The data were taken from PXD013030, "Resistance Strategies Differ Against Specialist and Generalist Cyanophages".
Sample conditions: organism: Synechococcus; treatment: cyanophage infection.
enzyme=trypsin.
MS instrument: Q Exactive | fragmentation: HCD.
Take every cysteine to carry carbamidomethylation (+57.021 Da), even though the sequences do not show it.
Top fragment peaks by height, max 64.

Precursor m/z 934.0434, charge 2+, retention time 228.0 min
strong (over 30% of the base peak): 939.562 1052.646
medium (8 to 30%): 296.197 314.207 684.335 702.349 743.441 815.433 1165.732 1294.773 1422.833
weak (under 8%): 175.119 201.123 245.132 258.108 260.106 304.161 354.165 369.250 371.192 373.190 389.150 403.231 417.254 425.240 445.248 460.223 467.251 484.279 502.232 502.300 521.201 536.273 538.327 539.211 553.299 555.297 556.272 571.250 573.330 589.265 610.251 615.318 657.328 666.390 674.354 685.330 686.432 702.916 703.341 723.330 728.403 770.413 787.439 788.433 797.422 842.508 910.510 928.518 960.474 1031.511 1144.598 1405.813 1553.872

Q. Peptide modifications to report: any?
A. No, none to report.

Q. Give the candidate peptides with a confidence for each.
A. LSLMQEILPVGLAVVER, probability 99%

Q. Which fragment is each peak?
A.
175.119 y1
201.123 b2
245.132 LM internal
258.108 QE internal
260.106 MQ internal
296.197 b3-H2O
304.161 y2
314.207 b3
371.192 QEI internal
373.190 LMQ internal
389.150 MQE internal
403.231 y3
417.254 a4
445.248 b4
460.223 SLMQ internal
484.279 QEIL internal
502.232 LMQE internal
502.300 y4
555.297 b5-H2O
573.330 y5
674.354 a6
684.335 b6-H2O
685.330 b6-NH3
702.349 b6
702.916 y13-H2O++
743.441 y7
787.439 a7
797.422 b7-H2O
815.433 b7
842.508 y8
910.510 b8-H2O
928.518 b8
939.562 y9
1052.646 y10
1165.732 y11
1294.773 y12
1405.813 y13-NH3
1422.833 y13
1553.872 y14

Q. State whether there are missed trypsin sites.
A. There are none.

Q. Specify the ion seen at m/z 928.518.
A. m/z 928.518 is assigned as b8, that is, the first 8 residues (LSLMQEIL), charge 1+.

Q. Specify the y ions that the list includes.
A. y1, y2, y3, y4, y5, y7, y8, y9, y10, y11, y12, y13 and y14.

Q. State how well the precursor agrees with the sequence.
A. With a calculated m/z of 934.0397, the error comes to +4.0 ppm.